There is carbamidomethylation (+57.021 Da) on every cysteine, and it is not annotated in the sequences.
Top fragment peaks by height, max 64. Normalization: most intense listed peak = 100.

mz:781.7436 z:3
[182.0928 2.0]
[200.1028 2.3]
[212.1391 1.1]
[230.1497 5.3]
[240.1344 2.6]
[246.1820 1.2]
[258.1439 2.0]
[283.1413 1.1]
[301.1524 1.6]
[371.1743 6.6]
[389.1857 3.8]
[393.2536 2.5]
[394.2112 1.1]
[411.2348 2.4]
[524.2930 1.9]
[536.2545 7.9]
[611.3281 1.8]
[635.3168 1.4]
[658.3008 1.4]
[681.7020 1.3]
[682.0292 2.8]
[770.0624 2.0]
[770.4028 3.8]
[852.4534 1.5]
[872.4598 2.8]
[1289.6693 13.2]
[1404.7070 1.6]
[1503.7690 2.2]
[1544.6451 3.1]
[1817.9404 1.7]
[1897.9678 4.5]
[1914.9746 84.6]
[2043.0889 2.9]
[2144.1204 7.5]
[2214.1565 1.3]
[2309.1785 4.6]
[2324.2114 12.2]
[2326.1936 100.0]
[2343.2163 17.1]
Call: QATKPNSLVDNFRPTQSLNGR (90%)
Mods: none
Theoretical neutral mass: 2342.2091 Da
Matched intensity: 49%
Cleavages seen: 9 of 20
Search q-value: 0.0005
Residues whose order the peaks leave open: Q1-A2, S7-L8, N11-R13, P14-R21
Ions assigned:
y17	1914.97
p	2343.22
y11	1289.67
y19	2144.12
internal TK	230.15
y17-NH3	1897.97
y18	2043.09
y8	872.46
b4-H2O	411.23
b2	200.10
y13	1503.77
b2-H2O	182.09
y16	1817.94
y12	1404.71
b3	301.15
y15++	852.45
y18+++	681.70
b3-H2O	283.14
internal TK-H2O	212.14

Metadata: The sample is from Nematostella vectensis. The peptides result from digestion with trypsin. The mass spectrometer was Q Exactive. Note that fragments of known charge are reported as if singly charged.